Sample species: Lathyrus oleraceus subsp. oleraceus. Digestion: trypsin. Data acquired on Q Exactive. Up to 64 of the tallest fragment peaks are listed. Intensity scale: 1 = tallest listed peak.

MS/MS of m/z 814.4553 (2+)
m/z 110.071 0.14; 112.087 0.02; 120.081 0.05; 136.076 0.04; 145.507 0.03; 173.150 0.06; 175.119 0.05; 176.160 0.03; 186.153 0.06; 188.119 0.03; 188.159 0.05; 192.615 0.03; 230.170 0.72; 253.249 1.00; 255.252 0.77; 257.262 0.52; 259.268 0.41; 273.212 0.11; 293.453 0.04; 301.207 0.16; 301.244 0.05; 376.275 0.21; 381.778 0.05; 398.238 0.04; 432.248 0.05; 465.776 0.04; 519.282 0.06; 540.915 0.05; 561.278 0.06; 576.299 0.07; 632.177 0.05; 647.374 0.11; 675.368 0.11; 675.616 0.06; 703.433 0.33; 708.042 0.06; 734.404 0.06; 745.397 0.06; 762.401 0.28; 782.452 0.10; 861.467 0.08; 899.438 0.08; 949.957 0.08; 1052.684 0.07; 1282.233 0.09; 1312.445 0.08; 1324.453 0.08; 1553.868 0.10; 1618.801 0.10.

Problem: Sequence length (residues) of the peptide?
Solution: Number of residues: 11.

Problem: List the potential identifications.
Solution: [+229.1629]-AMSGVSVPFM[+15.9949]K[+229.1629]
Confidence: 0.99

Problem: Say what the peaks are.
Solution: 120.081: Imm-F, 230.170: whole tag, 273.212: a1, 301.207: b1, 376.275: y1, 432.248: b2, 519.282: b3, 576.299: b4, 647.374: a5, 675.368: b5, 703.433: y4-CH4SO, 734.404: a6, 762.401: b6, 782.452: prec-CH4SO++, 861.467: b7

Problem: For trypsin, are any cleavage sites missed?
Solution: None were missed.

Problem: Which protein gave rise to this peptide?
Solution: Caffeic acid 3-O-methyltransferase (KIW84_010055, A0A9D4YJV1, Pisum sativum), residues 167 to 177.

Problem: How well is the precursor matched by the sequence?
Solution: By calculation the m/z is 814.4512, which means an error of +5.0 ppm.

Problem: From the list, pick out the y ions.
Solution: y1.